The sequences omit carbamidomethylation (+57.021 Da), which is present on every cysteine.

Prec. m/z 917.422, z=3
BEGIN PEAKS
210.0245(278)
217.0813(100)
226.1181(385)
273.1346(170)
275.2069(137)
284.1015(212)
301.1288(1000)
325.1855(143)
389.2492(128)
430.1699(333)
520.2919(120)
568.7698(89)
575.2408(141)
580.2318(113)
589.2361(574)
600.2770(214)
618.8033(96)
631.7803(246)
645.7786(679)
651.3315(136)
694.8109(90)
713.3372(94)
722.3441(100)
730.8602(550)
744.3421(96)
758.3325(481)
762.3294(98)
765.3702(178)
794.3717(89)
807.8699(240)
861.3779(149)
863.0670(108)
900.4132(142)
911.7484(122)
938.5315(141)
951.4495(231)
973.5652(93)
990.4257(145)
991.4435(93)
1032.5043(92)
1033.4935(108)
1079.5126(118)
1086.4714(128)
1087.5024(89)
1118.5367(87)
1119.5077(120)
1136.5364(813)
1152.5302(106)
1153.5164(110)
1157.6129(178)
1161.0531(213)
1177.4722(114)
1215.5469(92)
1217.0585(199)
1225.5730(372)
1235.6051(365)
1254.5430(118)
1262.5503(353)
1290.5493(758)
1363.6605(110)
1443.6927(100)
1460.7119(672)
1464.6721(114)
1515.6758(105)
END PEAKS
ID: YHESGREGTCLPQVGQWNMMNKK [firm]
Calculated monoisotopic mass: 2749.2523 Da
Share of listed intensity explained: 76%
Bond coverage: 15 of 22
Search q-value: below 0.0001
Marked peaks:
internal ES	217.0813
internal PQ	226.1181
a2	273.1346
y2	275.2069
b2	301.1288
internal PQV	325.1855
y3	389.2492
b3	430.1699
y4	520.2919
y9++	568.7698
b10-H2O++	580.2318
b10++	589.2361
b11++	645.7786
y5	651.3315
y12-NH3++	722.3441
y12++	730.8602
b13++	758.3325
y6	765.3702
b14++	807.8699
y22+++	863.0670
b16++	900.4132
precursor-NH3+++	911.7484
y7	951.4495
y8	1079.5126
y9-NH3	1119.5077
y9	1136.5364
y20-NH3++	1152.5302
y20++	1161.0531
b10	1177.4722
y21-NH3++	1217.0585
y21++	1225.5730
y10	1235.6051
a11	1262.5503
b11	1290.5493
y11	1363.6605
y12-NH3	1443.6927
y12	1460.7119
b13	1515.6758

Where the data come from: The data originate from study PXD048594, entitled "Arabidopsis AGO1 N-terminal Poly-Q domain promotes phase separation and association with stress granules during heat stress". Organism(s): Arabidopsis thaliana. GFP-trap magnetic IP from ground seedlings, on-bead trypsin digestion, nanoLC-MS/MS on Q Exactive Plus with EASY-nanoLC 1000; Mascot and Proline spectral counts. Recorded for this sample: material: seedlings, GFP immunoprecipitate. The protein sample was treated with trypsin for digestion. Which instrument? Q Exactive Plus.